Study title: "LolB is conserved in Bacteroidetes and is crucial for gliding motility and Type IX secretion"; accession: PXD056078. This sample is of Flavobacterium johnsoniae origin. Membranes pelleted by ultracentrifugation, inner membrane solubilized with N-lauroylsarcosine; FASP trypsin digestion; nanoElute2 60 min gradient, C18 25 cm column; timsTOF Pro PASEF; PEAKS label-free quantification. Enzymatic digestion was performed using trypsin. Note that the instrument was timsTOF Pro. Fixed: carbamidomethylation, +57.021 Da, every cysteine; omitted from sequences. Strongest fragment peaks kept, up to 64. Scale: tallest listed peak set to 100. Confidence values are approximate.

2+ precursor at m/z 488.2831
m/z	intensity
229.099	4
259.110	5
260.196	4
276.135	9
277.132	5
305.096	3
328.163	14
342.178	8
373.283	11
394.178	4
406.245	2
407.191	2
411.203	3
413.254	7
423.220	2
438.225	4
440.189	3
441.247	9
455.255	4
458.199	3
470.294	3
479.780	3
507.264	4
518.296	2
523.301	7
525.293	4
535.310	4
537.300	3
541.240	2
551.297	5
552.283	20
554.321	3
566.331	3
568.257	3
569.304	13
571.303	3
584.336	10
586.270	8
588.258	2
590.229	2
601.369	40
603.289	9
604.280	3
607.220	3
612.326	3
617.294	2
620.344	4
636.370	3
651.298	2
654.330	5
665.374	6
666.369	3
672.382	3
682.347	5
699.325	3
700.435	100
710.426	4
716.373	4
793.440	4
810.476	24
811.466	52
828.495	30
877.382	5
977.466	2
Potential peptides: {"FQVNNLLK": "99%"}
Chemical formula: C45H74N12O12 | Explained intensity: 58%
Peaks accounted for: y(2) +LK 260.196, y(3) +L 373.283, y(5) +NN 601.369, y(6) +V 700.435, y(7) +Q 828.495, b(2) +FQ 276.135, b(5) +VNN 603.289, b(6) +L 716.373, y(4)-17 470.294, y(5)-17 584.336, y(7)-17 811.466, b(2)-17 259.110, int VNN 328.163, int QVN 342.178, int VNNL 441.247